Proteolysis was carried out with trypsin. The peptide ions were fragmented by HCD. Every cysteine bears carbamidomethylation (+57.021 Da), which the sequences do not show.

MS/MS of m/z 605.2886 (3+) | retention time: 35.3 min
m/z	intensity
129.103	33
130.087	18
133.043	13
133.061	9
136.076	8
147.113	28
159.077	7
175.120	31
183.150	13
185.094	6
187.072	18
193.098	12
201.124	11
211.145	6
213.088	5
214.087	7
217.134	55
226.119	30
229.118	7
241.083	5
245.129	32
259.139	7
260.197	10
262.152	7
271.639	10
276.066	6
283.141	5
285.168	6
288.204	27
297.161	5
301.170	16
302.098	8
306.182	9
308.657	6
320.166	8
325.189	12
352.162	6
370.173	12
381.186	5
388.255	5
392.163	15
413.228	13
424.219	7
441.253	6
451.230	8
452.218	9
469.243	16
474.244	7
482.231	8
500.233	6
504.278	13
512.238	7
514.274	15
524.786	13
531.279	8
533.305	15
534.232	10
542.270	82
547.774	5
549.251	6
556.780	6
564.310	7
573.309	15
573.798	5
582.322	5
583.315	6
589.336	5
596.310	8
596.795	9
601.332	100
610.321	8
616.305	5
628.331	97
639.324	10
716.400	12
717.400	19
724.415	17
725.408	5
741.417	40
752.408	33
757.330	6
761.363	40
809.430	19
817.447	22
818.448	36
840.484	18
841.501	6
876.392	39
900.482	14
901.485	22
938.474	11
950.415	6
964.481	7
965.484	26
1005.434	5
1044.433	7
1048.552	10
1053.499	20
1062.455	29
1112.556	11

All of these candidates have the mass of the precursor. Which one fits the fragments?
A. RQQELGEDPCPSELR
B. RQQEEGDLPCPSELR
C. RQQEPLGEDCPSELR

(C)
For the b and y ions, the match counts are 12 for A, 12 for B and 20 for C.

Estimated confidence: firm
Peak identities: {"C(cam) immonium": 133.043, "y1": 175.120, "b4^2": 271.639, "b2": 285.168, "y2": 288.204, "y5^2": 301.170, "internal GED": 302.098, "b5^2": 320.166, "y6^2": 381.186, "b3": 413.228, "y4": 504.278, "internal PLGED": 512.238, "a4": 514.274, "b4": 542.270, "y5": 601.332, "b5": 639.324, "a6": 724.415, "b6": 752.408, "y6": 761.363, "b7": 809.430, "y7": 876.392, "b8": 938.474, "y8": 1005.434, "b9": 1053.499, "y9": 1062.455}
Another precursor seems to contribute: SGPQVIPPASEK [z=2] - y1 147.113, b4 370.173, b5 469.243, y5 531.279, b6 582.322, y6 628.331, y7 741.417, y8 840.484